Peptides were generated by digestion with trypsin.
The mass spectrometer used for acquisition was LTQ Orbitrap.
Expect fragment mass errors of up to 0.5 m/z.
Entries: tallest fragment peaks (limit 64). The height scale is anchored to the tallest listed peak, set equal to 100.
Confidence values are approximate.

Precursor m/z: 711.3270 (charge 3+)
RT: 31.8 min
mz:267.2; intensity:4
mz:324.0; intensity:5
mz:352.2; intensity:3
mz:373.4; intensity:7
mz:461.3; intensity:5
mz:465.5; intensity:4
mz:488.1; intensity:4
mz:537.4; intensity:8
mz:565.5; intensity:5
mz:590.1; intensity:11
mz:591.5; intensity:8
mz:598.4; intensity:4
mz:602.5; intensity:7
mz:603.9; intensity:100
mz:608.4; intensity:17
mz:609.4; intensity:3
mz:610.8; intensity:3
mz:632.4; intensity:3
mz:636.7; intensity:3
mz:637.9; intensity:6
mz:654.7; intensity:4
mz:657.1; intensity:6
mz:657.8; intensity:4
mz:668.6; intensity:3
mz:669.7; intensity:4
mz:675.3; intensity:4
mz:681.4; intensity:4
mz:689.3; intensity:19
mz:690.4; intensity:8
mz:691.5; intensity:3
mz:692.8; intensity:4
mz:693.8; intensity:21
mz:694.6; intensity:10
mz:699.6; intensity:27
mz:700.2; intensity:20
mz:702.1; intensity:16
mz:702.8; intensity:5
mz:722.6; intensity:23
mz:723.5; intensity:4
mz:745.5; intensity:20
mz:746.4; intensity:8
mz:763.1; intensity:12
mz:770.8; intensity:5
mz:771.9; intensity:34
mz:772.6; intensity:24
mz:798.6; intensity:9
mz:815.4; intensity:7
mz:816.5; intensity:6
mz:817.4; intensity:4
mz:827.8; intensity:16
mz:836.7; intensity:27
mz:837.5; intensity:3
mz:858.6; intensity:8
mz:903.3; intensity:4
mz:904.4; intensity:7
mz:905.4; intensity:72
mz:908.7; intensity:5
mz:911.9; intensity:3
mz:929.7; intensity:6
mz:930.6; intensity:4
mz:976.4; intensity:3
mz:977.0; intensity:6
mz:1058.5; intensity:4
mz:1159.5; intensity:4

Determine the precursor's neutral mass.
2130.959 Da = 3 × (m/z − 1.00728).

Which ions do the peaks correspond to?
461.3 -> b3, 537.4 -> y4, 565.5 -> y10++, 590.1 -> b4, 603.9 -> y16+++, 608.4 -> y5, 609.4 -> y5 13C, 637.9 -> b11++, 689.3 -> b5, 690.4 -> b5 13C, 693.8 -> y12++, 722.6 -> y13++, 745.5 -> y6, 763.1 -> b13++ or y14-H2O++, 771.9 -> y14++, 798.6 -> b14++, 836.7 -> y15++, 858.6 -> y7, 905.4 -> y16++, 929.7 -> y8, 930.6 -> y8 13C, 1058.5 -> y9

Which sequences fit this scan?
YC[Carbamidomethyl]HEVGPC[Carbamidomethyl]AEALHAQVER[Label:13C(6)] - 99%

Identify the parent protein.
Myb-binding protein 1A (Mybbp1a, Q7TPV4), residues 889 to 906.